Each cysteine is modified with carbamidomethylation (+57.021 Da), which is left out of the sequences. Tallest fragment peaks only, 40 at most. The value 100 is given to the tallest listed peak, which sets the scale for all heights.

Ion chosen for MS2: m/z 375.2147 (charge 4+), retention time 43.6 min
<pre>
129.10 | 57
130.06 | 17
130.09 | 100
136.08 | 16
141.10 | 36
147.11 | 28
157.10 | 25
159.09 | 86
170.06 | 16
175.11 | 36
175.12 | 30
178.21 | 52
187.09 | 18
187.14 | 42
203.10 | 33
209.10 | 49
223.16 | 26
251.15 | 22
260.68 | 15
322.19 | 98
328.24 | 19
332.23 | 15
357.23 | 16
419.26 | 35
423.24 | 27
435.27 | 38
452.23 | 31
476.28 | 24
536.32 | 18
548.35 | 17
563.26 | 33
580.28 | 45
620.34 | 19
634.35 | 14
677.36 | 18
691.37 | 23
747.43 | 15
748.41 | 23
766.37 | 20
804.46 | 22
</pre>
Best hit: TTLAHIIASNSK(gg)K (prob. 0.90)
Formula: C64H112N20O21
Calculated monoisotopic mass: 1496.8311 Da
Cleavages seen: 4 of 12
Protein match: ATPase WRNIP1 (WRNIP1, Q96S55)
Measured neutral mass: 1496.830 Da
Interpreted peaks: {"130.09": "y1-NH3", "129.10": "y1-H2O", "175.11": "a2", "203.10": "b2", "147.11": "y1", "476.28": "y3", "677.36": "y5"}

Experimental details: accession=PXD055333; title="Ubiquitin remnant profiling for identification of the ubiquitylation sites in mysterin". The sample was obtained from Homo sapiens. Sample conditions: strain: HEK293T; material: cells; genotype: mysterin wild type overexpression; extract: K-ε-GG ubiquitin remnant peptide enrichment. Proteins were subjected to digestion with trypsin. Instrument and fragmentation method: Orbitrap Fusion Lumos, HCD.